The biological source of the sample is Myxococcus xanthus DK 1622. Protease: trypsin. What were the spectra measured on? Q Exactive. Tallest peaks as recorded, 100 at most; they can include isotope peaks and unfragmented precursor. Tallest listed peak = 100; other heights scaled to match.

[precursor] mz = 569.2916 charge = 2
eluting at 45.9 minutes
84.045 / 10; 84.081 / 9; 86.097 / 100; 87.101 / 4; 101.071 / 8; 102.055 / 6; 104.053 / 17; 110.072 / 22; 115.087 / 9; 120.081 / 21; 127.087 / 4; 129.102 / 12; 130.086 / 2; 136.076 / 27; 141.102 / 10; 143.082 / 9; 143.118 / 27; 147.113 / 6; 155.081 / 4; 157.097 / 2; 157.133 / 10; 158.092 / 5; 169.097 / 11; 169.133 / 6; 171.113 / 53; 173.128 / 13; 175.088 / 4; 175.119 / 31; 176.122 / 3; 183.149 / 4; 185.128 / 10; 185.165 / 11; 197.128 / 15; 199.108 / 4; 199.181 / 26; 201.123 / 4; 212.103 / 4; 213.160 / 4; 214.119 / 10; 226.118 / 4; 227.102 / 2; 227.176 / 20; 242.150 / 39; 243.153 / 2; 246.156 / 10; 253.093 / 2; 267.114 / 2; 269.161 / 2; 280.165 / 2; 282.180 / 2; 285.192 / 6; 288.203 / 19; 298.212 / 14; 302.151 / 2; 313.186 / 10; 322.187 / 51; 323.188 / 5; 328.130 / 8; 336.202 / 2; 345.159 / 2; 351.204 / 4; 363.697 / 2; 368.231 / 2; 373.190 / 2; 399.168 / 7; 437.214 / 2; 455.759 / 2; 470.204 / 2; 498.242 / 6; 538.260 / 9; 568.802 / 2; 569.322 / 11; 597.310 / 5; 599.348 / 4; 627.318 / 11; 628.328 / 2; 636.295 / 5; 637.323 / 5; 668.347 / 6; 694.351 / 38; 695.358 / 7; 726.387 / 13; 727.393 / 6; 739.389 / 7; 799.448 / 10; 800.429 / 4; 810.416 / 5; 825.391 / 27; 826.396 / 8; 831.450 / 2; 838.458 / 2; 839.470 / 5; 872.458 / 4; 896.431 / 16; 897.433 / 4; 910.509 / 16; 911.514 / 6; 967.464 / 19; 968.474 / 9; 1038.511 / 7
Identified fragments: 175.119 y1 +R, 322.187 y2 +F, 437.214 y3 +D, 538.260 y4 +T, 637.323 y5 +V, 694.351 y6 +G, 825.391 y7 +M, 896.431 y8 +A, 967.464 y9 +A, 1038.511 y10 +A, 171.113 b2 +VA, 242.150 b3 +A, 313.186 b4 +A, 158.092 y1-NH3, 143.118 a2, 285.192 a4, 214.119 internal AAA, 345.159 internal AAAM, 104.053 immonium M, 120.081 immonium F, 176.122 y1 isotope, 243.153 b3 isotope, 323.188 y2 isotope, 695.358 y6 isotope, 826.396 y7 isotope, 897.433 y8 isotope, 968.474 y9 isotope
Rank 1: VAAAMGVTDFR - 0.99
Elemental formula: C49H80N14O15S | Monoisotopic mass: 1136.5648 Da | Error: +3.4 ppm | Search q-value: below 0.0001